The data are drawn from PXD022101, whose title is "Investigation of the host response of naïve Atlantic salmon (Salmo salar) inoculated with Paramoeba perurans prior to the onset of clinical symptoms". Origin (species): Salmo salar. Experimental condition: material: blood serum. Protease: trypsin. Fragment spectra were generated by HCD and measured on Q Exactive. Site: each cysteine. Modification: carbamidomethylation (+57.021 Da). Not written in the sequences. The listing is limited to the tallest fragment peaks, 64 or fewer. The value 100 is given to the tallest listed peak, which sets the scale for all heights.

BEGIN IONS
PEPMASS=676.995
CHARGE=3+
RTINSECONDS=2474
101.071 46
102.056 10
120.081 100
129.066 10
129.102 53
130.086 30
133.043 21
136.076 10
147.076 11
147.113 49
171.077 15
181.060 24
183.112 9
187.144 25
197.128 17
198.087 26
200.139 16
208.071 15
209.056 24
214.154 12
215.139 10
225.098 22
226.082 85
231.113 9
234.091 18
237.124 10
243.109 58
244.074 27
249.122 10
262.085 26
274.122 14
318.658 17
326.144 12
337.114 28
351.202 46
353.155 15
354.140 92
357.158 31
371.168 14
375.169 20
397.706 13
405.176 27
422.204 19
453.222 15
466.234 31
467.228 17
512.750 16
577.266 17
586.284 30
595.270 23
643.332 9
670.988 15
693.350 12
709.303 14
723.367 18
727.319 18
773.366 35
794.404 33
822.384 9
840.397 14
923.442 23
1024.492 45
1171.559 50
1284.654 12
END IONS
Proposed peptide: QNQICTIFTEAKEDGFK, secure, 99%
Formula: C88H137N23O30S | Calculated monoisotopic mass: 2027.9622 Da | Share of listed intensity explained: 81%
What each peak is: a1 101.07, immonium E 102.06, immonium F 120.08, y1-H2O 129.10, y1-NH3 130.09, immonium C(cam) 133.04, y1 147.11, internal-TI-CO 187.14, internal-TI-H2O 197.13, internal-AK 200.14, internal-TI 215.14, b2-H2O 225.10, b2-NH3 226.08, internal-FT-H2O 231.11, internal-CT-CO 234.09, b2 243.11, internal-CT-H2O 244.07, internal-FT 249.12, internal-CT 262.09, internal-IC 274.12, y3 351.20, b3-H2O 353.16, b3-NH3 354.14, internal-ICT-H2O 357.16, b3 371.17, internal-ICT 375.17, y7++ 397.71, y8-H2O++ 453.22, y4 466.23, b4-NH3 467.23, y9++ 512.75, y5-H2O 577.27, y10++ 586.28, y5 595.27, precursor-H2O+++ 670.99, y12++ 693.35, y6 723.37, b6-H2O 727.32, y13++ 773.37, y7 794.40, b7-H2O 840.40, y8 923.44, y9 1024.49, y10 1171.56, y11 1284.65